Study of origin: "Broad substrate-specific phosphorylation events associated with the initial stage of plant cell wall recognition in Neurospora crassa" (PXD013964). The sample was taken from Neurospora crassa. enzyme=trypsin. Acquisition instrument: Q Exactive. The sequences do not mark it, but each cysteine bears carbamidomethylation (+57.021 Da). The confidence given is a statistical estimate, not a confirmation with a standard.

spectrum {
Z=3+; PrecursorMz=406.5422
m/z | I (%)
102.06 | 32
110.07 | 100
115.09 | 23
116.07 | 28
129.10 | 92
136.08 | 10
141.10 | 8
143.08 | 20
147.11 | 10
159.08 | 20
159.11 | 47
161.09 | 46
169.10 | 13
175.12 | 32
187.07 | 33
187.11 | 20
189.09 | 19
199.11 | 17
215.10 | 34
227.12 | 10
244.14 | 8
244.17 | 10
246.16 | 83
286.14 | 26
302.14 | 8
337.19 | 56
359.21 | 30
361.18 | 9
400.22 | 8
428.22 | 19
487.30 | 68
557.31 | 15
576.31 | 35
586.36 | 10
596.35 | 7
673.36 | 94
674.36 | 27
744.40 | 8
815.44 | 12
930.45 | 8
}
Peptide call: TSVDAAPSKDAR - 0.99
Monoisotopic mass: 1216.6048 Da
Intensity explained: 39%
Cleavages seen: 9 of 11
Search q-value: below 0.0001
Taxon: Neurospora crassa
Observed mass: 1216.605 Da
Order not fixed by the main ion series: T1-S2, S8-K9
Explained peaks:
175.12 → y1+
246.16 → y2+
361.18 → y3+
576.31 → y5+
673.36 → y6+
337.19 → y6++
744.40 → y7+
815.44 → y8+
930.45 → y9+
189.09 → b2+
161.09 → a2+
286.14 → int VDA
302.14 → int SVD
428.22 → int PSKD